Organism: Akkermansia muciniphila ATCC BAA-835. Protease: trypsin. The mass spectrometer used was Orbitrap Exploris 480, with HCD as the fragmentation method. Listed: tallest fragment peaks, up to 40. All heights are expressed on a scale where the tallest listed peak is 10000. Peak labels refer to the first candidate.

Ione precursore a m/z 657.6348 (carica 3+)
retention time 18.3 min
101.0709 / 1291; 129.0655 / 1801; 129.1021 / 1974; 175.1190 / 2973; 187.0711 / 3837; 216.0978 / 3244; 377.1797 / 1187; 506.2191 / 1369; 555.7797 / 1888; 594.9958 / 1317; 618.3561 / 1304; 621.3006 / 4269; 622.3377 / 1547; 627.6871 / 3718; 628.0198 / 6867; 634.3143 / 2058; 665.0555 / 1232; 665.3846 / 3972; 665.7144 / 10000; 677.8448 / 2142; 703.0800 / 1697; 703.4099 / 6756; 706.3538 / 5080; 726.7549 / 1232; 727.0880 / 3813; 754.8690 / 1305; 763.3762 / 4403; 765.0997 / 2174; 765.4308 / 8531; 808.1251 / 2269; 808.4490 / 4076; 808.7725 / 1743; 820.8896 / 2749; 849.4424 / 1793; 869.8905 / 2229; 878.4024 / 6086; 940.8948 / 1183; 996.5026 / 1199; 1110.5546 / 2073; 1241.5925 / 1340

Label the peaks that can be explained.
175.1190 y1 +R; 377.1797 y3 +SD; 506.2191 y4 +E; 634.3143 y5 +K; 849.4424 y7 +SK; 996.5026 y8 +F; 1110.5546 y9 +N; 555.7797 y9++; 1241.5925 y10 +M; 621.3006 y10++; 677.8448 y11++ +L; 706.3538 y12++ +G; 763.3762 y13++ +N; 820.8896 y14++ +D; 878.4024 y15++ +D; 216.0978 b2 +TN; 754.8690 y13-NH3++; 869.8905 y15-NH3++

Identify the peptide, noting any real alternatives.
TNDDNGLMNFSKKESDR (prob. 99%)

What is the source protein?
Cytochrome-c peroxidase (Amuc_1091, B2UR32), residues 368 to 384.

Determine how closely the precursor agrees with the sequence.
theoretical_mz=657.6339; error=+1.3 ppm.

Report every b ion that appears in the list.
b2.

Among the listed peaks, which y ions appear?
y1, y3, y4, y5, y7, y8, y9, y10, y11, y12, y13, y14 and y15.